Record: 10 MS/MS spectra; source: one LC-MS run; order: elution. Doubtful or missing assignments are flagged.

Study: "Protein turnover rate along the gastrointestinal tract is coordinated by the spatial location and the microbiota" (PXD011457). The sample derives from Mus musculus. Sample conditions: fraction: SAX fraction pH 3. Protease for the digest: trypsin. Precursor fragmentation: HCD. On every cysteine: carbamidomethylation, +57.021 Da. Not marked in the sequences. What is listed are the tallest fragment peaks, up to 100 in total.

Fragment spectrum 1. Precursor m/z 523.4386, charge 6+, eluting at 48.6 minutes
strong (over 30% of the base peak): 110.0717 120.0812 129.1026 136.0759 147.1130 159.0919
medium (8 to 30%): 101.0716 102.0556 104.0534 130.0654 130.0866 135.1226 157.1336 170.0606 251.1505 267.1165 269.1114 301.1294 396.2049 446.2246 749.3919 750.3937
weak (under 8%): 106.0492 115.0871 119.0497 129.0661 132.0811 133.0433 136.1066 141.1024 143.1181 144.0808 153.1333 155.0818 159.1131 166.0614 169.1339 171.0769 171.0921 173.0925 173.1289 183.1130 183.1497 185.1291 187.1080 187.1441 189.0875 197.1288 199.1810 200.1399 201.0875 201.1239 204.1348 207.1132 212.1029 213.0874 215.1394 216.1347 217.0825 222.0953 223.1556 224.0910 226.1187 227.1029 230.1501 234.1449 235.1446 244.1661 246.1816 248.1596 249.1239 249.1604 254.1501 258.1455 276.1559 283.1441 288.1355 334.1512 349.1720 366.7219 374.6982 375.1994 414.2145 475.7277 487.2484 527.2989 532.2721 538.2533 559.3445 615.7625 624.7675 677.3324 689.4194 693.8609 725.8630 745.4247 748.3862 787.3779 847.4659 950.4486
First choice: unknown

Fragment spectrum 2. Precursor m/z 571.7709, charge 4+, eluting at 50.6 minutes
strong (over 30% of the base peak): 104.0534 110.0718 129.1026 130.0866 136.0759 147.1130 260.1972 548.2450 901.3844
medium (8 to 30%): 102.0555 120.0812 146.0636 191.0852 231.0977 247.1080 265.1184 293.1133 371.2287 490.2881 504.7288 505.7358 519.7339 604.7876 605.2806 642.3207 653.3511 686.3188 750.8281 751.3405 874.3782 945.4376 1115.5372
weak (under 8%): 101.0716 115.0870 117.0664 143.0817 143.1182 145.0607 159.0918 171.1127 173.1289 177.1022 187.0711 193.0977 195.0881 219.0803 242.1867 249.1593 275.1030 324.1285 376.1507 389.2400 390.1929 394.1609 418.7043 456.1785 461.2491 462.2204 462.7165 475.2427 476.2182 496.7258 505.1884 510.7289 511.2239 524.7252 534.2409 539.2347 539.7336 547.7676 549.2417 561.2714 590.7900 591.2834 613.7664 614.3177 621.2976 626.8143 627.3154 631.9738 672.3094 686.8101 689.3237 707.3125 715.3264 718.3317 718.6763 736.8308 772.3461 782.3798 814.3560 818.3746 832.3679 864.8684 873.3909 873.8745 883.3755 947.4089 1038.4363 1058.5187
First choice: MSGN[Deamidated]GRELGEHGLYEYTELK (85%)
Formula: C98H150N26O35S
Interpreted peaks:
102.0555,imm(E)
104.0534,imm(M)
110.0718,imm(H)
117.0664,int SG-CO
129.1026,y1-H2O
130.0866,y1-NH3
136.0759,imm(Y)
143.1182,int LG-CO
145.0607,int SG
147.1130,y1
171.1127,int LG
187.0711,int GE
191.0852,a2
195.0881,int HG
219.0803,b2
231.0977,int TE
242.1867,y2-H2O
247.1080,int YT-H2O
260.1972,y2
265.1184,int YT
275.1030,int YE-H2O
293.1133,int YE
324.1285,int GEH
371.2287,y3-H2O
376.1507,int EYT-H2O
389.2400,y3
394.1609,int EYT
456.1785,int YEY
490.2881,y4
613.7664,b12++
626.8143,y10++
627.3154,y10++ isotope
653.3511,y5

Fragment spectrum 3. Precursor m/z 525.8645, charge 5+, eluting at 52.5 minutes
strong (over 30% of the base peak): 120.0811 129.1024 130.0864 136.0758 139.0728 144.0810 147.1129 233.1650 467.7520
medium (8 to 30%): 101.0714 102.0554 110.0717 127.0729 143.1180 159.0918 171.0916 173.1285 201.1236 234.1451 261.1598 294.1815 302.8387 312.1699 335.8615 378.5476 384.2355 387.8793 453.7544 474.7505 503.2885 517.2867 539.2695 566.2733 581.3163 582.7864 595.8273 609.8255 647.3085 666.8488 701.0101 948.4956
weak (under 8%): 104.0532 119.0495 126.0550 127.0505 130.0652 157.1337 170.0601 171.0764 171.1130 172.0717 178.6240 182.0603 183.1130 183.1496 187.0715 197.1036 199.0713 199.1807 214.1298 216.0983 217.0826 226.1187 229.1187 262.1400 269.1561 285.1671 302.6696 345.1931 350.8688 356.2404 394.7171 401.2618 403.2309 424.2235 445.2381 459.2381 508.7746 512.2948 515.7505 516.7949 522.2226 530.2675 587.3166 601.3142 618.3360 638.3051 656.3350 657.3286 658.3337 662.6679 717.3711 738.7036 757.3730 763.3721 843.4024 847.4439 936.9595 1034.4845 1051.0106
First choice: no confident match

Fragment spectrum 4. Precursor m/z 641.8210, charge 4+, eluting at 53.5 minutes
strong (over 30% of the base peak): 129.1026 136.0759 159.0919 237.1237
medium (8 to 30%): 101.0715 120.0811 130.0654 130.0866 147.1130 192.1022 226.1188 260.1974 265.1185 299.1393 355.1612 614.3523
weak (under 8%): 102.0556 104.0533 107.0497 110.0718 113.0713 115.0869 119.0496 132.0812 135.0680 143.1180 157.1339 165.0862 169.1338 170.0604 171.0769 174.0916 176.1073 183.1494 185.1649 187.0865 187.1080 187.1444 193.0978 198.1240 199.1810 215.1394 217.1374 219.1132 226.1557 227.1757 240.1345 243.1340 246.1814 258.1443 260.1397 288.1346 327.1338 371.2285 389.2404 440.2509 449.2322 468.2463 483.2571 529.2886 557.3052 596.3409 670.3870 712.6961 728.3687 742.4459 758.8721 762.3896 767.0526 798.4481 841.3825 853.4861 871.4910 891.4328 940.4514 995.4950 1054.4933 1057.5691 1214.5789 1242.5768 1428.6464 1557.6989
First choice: TYYYNNRTLESTWEKPQELK isolated at M+1 (85%)
Formula: C116H171N29O37 | Protein: Transcription elongation regulator 1 (Tcerg1, Q8CGF7)
Interpreted peaks:
101.0715,imm(Q)
102.0556,imm(E)
129.1026,y1-H2O
130.0866,y1-NH3
136.0759,imm(Y)
147.1130,y1
159.0919,imm(W)
187.1444,int TL-CO
198.1240,int PQ-CO
215.1394,int TL
226.1188,int PQ
226.1557,int KP
237.1237,a2
240.1345,int EK-H2O
243.1340,int LE
258.1443,int EK
260.1397,int TW-CO
260.1974,y2
265.1185,b2
288.1346,int TW
299.1393,int YY-CO
327.1338,int YY
355.1612,int PQE
371.2285,y3-H2O
389.2404,y3
468.2463,int PQEL
483.2571,int EKPQ
529.2886,y8++
596.3409,y5-H2O
614.3523,y5
712.6961,y17+++
742.4459,y6
767.0526,y18+++
853.4861,y7-H2O
871.4910,y7
1057.5691,y8

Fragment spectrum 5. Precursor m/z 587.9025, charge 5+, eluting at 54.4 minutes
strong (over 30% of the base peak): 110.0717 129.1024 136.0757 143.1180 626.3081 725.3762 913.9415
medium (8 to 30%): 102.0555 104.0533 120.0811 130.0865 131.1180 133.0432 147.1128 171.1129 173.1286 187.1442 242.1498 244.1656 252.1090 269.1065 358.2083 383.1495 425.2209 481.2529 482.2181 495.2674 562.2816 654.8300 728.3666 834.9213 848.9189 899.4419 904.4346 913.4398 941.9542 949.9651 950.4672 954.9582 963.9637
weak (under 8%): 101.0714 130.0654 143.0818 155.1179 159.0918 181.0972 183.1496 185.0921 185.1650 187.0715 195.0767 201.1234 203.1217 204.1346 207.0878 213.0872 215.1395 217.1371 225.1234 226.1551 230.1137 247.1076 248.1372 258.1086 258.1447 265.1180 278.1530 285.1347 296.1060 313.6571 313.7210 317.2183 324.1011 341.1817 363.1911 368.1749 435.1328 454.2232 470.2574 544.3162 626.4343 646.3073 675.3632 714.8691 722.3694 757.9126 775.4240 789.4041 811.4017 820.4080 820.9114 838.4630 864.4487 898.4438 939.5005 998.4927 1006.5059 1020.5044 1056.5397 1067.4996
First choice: AVSTNQWHRRLEFPSGETIVMHNPK isolated at M+1 (90%)
Formula: C129H200N40O37S | Protein: SEC23-interacting protein (Sec23ip, Q6NZC7)
Interpreted peaks:
101.0714,imm(Q)
102.0555,imm(E)
104.0533,imm(M)
110.0717,imm(H)
120.0811,imm(F)
129.1024,y1-H2O
130.0865,y1-NH3
143.1180,a2
147.1128,y1
159.0918,imm(W)
171.1129,b2
226.1551,y2-H2O
244.1656,y2
248.1372,y4++
258.1447,b3
313.6571,y5++
341.1817,b4-H2O
358.2083,y3
363.1911,y6++
368.1749,int VMH
383.1495,int MHN
470.2574,y8++
482.2181,int VMHN
495.2674,y4
626.3081,y5
675.3632,b11++
725.3762,y6
838.4630,y7
939.5005,y8
998.4927,b17++

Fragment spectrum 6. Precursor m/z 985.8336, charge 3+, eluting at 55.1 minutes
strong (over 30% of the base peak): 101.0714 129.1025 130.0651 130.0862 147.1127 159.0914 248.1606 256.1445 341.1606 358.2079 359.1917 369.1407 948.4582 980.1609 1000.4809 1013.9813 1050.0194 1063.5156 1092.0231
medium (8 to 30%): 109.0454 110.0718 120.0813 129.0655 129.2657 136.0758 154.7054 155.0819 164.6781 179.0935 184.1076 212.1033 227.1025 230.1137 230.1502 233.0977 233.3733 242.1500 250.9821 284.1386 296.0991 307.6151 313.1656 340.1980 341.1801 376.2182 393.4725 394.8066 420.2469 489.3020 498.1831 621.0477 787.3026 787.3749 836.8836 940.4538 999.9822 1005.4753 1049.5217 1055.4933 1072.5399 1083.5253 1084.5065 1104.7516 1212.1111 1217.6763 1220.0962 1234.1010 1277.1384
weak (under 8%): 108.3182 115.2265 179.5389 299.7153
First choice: QQSNEHLRRQFASQANMVGPWIQTK isolated at M+1 (90%)
Formula: C127H200N42O38S | Protein: Alpha-actinin-4 (Actn4, P57780)
Interpreted peaks:
101.0714,a1
110.0718,imm(H)
120.0813,imm(F)
129.1025,y1-H2O
130.0862,y1-NH3
147.1127,y1
155.0819,int GP
159.0914,imm(W)
212.1033,int QT-H2O
230.1137,int QT
230.1502,y2-H2O
242.1500,int IQ
248.1606,y2
256.1445,int PW-CO
284.1386,int PW
341.1606,int GPW
358.2079,y3-H2O
359.1917,y3-NH3
376.2182,y3
489.3020,y4
948.4582,b16++
1005.4753,b17-NH3++
1013.9813,b17++
1063.5156,b18++
1092.0231,b19++

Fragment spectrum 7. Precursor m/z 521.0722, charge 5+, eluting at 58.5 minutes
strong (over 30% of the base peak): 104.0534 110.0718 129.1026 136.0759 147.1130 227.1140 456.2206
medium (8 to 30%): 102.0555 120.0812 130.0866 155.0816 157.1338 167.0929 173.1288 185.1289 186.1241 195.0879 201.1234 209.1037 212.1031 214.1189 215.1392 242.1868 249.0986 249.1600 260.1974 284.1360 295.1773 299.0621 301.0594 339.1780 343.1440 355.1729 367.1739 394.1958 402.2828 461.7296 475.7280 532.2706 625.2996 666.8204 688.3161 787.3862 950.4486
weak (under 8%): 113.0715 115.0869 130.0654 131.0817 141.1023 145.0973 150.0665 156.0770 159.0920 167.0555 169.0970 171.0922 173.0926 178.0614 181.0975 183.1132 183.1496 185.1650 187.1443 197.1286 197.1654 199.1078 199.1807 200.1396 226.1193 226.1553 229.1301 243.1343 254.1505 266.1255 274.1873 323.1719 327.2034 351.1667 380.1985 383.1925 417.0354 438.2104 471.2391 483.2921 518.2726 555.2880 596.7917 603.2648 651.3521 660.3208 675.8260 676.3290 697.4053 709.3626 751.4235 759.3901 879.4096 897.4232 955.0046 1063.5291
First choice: ALNDHHVYLEGTLLKPNMVTAGHA (99%)
Formula: C115H181N33O34S | Protein: Fructose-bisphosphate aldolase B (Aldob, Q91Y97)
Interpreted peaks:
102.0555,imm(E)
104.0534,imm(M)
110.0718,imm(H)
136.0759,imm(Y)
157.1338,a2
185.1289,b2
209.1037,y2-H2O
227.1140,y2
266.1255,y3-H2O
284.1360,y3
343.1440,int PNM
355.1729,y4
367.1739,int TAGH
394.1958,b7++
438.2104,y5-H2O
456.2206,y5
471.2391,int KPNM
475.7280,b8++
532.2706,b9++
555.2880,y6
596.7917,b10++
625.2996,b11++
660.3208,a6
666.8204,b12-H2O++
675.8260,b12++
676.3290,b12++ isotope
688.3161,b6
759.3901,a7
787.3862,b7
879.4096,y9-H2O
897.4232,y9
950.4486,b8
1063.5291,b9

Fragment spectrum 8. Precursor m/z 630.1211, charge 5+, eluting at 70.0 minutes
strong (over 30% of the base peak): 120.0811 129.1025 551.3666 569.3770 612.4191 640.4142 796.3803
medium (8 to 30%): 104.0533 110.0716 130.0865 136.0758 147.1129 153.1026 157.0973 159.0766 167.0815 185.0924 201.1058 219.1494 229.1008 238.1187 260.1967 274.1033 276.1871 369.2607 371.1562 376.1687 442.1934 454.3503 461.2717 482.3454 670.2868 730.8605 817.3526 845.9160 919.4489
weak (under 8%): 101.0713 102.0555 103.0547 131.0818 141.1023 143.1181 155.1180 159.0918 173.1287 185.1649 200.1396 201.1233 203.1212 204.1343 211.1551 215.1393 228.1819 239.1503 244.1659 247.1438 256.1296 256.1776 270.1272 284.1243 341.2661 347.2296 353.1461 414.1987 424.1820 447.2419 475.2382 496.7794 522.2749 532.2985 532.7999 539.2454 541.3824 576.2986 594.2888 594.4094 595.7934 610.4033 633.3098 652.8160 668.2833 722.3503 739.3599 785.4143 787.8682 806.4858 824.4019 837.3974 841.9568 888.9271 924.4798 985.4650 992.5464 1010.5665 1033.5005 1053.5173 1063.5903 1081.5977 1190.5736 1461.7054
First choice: none found

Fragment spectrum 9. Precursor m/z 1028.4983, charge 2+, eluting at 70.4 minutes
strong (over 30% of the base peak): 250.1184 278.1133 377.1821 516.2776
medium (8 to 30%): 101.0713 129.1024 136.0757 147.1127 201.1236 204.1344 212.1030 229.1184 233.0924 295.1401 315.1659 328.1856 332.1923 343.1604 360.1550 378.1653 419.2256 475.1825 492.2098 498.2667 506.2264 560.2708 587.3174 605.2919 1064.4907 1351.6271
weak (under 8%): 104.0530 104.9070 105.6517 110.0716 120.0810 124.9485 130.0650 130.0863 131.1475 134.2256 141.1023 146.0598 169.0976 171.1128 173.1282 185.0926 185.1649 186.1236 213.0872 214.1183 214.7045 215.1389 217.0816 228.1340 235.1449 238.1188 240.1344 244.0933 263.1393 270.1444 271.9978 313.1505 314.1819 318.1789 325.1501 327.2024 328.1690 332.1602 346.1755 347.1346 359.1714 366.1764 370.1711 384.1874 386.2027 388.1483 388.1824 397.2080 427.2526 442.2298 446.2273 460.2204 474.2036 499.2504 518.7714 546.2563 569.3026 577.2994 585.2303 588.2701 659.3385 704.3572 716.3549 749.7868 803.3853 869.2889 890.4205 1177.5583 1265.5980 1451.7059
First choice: NYVDLVSSLSSSSEAPSQGK isolated at M+1 (99%)
Formula: C86H139N23O35
Interpreted peaks:
101.0713,imm(Q)
129.1024,y1-H2O
130.0863,y1-NH3
136.0757,imm(Y)
141.1023,int AP-CO
147.1127,y1
169.0976,int AP
173.1282,int SL-CO
185.0926,int PS
186.1236,y2-H2O
201.1236,int SL
204.1344,y2
217.0816,int SE
229.1184,int DL
235.1449,int YV-CO
250.1184,a2
263.1393,int YV
278.1133,b2
295.1401,int PSQ-H2O
313.1505,int PSQ
314.1819,y3-H2O
315.1659,y3-NH3
328.1856,int VDL
332.1923,y3
359.1714,b3-H2O
360.1550,b3-NH3
370.1711,int PSQG
377.1821,b3
378.1653,int YVD
384.1874,int APSQ
419.2256,y4
427.2526,int VDLV
474.2036,b4-H2O
475.1825,b4-NH3
492.2098,b4
498.2667,y5-H2O
499.2504,y5-NH3
516.2776,y5
569.3026,y6-H2O
577.2994,a5
587.3174,y6
588.2701,b5-NH3
605.2919,b5
704.3572,b6
716.3549,y7
803.3853,y8
890.4205,y9
1064.4907,y11
1177.5583,y12
1351.6271,y14

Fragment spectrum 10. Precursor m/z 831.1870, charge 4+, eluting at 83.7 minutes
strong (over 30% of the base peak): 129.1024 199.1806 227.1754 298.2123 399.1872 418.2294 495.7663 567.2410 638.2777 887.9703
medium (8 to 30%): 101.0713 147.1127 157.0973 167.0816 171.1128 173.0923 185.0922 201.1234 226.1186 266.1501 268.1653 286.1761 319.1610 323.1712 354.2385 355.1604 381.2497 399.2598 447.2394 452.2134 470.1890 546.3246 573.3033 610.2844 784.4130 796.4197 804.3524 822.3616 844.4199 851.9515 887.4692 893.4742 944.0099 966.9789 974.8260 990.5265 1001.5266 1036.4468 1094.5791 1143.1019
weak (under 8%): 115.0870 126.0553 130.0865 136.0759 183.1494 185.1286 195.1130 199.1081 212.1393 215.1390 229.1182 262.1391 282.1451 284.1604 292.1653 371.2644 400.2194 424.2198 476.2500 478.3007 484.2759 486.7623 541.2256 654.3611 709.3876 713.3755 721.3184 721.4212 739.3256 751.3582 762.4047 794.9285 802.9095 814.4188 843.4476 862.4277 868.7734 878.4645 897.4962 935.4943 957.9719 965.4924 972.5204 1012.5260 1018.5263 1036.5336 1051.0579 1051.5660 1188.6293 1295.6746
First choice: ILATPPQEDAPSVDIANIRMPTPPSYKVGDK isolated at M+1 (99%)
Formula: C147H238N38O47S | Protein: Transketolase (Tkt, P40142)
Interpreted peaks:
101.0713,imm(Q)
129.1024,y1-H2O
130.0865,y1-NH3
136.0759,imm(Y)
147.1127,y1
157.0973,int VG
167.0816,int PS-H2O
171.1128,int TP-CO
173.0923,int AT
185.0922,int PS
185.1286,int LA
195.1130,int PP
199.1081,int TP
199.1806,a2
201.1234,int DI-CO
226.1186,int PQ
227.1754,b2
229.1182,int DI
262.1391,y2
266.1501,int PSV-H2O
268.1653,int LAT-H2O
282.1451,int PPS
284.1604,int PSV
286.1761,int LAT
292.1653,int YK
298.2123,b3
319.1610,y3
323.1712,int PPQ
355.1604,int PQE
371.2644,a4
381.2497,b4-H2O
399.1872,int PSVD
399.2598,b4
400.2194,y4-H2O
418.2294,y4
424.2198,int TPPQ
447.2394,y8++
452.2134,int PPQE
470.1890,int PQED
476.2500,int PSYK
478.3007,b5-H2O
486.7623,y9-H2O++
495.7663,y9++
541.2256,int PQEDA
546.3246,y5
567.2410,int PPQED
573.3033,int PPSYK
638.2777,int PPQEDA
709.3876,y6
721.4212,b7
762.4047,y21+++
794.9285,y14++
796.4197,y7
851.9515,y15++
878.4645,y16-H2O++
887.4692,y16++
887.9703,y16++ isotope
893.4742,y8
935.4943,y17-NH3++
944.0099,y17++
965.4924,b9
972.5204,y9-H2O
974.8260,y27+++
990.5265,y9
1001.5266,b19++
1018.5263,b10-H2O
1036.5336,b10
1051.0579,y19++
1051.5660,y19++ isotope
1094.5791,y20++
1143.1019,y21++
1188.6293,y11